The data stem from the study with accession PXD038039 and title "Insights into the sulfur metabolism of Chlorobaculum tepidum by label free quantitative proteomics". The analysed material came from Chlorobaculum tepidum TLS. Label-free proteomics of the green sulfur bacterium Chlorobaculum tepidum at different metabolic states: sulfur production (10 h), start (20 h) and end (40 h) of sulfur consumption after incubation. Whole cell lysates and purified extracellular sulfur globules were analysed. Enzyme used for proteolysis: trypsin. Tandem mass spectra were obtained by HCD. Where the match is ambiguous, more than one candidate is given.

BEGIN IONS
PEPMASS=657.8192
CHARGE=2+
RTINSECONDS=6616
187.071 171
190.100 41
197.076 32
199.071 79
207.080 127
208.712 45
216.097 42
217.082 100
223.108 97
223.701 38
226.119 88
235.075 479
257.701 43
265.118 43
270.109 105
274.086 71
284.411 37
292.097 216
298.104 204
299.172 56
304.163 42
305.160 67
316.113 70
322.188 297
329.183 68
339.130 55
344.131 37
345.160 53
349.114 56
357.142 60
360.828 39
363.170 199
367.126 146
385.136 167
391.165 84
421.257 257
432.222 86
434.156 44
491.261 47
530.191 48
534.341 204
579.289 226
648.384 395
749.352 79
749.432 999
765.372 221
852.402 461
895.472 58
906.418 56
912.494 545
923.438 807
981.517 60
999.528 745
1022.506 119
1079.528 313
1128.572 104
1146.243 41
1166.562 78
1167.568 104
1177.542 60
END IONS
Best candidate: EGESYTNLVFR
Estimated confidence: 0.99
Not ruled out: none found
PTMs: none
Precursor mass error: -1.0 ppm
Bonds covered: 8 of 10
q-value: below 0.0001
Organism: Chlorobaculum tepidum
Neutral mass: 1313.624 Da
Marked peaks:
- 187.071: b2
- 199.071: int ES-H2O
- 216.097: int TN
- 217.082: int ES
- 265.118: int YT
- 298.104: b3-H2O
- 305.160: y2-NH3
- 316.113: b3
- 322.188: y2
- 329.183: int TNL
- 385.136: b4-H2O
- 421.257: y3
- 491.261: y8-H2O++
- 534.341: y4
- 648.384: y5
- 749.432: y6
- 895.472: y7-NH3
- 912.494: y7
- 981.517: y8-H2O
- 999.528: y8
- 1128.572: y9
Apparently also in the isolation window: M(ox)SGVASWFQER, charge 2, m/z 657.30; its peaks: b2 235.075, b3 292.097, y2 304.163, b4 391.165, y3 432.222, y4 579.289, y5 765.372, y6 852.402, y7 923.438, y8 1022.506, y9 1079.528, y10 1166.562